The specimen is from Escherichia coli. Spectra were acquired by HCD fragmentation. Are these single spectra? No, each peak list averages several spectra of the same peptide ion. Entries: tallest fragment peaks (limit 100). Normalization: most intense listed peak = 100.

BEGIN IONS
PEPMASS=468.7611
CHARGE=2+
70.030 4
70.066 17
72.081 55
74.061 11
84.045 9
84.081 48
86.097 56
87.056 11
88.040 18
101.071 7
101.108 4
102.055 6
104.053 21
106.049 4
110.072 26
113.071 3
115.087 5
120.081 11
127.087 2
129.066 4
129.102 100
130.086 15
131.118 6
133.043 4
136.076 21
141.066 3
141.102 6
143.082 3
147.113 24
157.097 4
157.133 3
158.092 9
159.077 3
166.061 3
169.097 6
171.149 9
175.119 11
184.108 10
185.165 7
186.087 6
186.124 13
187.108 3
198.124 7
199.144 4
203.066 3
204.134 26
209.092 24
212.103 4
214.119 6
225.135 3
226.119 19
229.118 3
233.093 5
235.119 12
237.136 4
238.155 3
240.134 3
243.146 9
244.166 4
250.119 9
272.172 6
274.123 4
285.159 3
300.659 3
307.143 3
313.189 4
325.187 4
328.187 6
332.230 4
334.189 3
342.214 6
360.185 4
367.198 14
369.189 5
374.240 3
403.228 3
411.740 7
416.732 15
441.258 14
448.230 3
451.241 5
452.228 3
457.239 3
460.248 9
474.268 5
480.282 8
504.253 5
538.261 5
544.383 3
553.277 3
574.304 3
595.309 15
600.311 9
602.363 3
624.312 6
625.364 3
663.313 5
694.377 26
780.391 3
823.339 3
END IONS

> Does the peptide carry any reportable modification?
No.

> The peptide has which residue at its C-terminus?
Lysine (K).

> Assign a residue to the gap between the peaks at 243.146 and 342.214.
The spacing comes out at 99.068. That corresponds to valine (V), residue mass 99.068.

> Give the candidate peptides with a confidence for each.
NKVDLYGK [high, 99%]

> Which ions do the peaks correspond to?
Imm-V at 72.081 | Imm-K-NH3 at 84.081 | Imm-L/I at 86.097 | a1 at 87.056 | Imm-D at 88.040 | Imm-K at 101.108 | y1-H2O at 129.102 | y1-NH3 at 130.086 | Imm-Y at 136.076 | y1 at 147.113 | y2-H2O at 186.124 | y2-NH3 at 187.108 | y2 at 204.134 | b2-H2O at 225.135 | b2-NH3 at 226.119 | b2 at 243.146 | b3-NH3 at 325.187 | VDL internal at 328.187 | b3 at 342.214 | y3 at 367.198 | y7-NH3++ at 403.228 | y7++ at 411.740 | b4 at 457.239 | parent-NH3++ at 460.248 | y4 at 480.282 | y5 at 595.309 | y6 at 694.377

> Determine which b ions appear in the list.
b2, b3 and b4.

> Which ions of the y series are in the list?
y1, y2, y3, y4, y5, y6 and y7.

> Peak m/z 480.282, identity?
m/z 480.282 is due to y4, that is, the last 4 residues (LYGK), charge 1+.